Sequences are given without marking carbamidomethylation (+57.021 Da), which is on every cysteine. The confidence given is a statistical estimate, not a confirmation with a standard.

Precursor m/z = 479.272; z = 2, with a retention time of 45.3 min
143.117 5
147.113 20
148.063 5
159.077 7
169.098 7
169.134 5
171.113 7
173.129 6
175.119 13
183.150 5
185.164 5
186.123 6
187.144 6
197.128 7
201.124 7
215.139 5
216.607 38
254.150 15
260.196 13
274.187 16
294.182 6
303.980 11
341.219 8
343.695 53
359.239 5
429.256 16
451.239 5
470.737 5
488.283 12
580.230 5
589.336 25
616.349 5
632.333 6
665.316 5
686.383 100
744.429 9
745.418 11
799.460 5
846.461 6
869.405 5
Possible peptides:
1) ASLPTEALR, near certain, 99%
Mods: none
Theoretical neutral mass: 956.5291 Da
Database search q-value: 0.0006
Protein: S-phase cyclin A associated protein in the ER (SCAPER, A0AAA9RVV3)
Protein positions: 285-293
Organism: Bos taurus
Observed mass: 956.529 Da
Fragment assignments: 175.119: y1, 359.239: y3, 488.283: y4, 589.336: y5, 686.383: y6, 343.695: y6++, 799.460: y7, 159.077: b2, 254.150: b3-H2O, 173.129: SL-CO internal, 201.124: SL internal

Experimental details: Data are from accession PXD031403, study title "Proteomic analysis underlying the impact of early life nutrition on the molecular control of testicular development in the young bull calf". The sample was prepared from Bos taurus. Sample details: material: testes parenchyma. The proteins underwent trypsin digestion. Instrument: Q Exactive, HCD.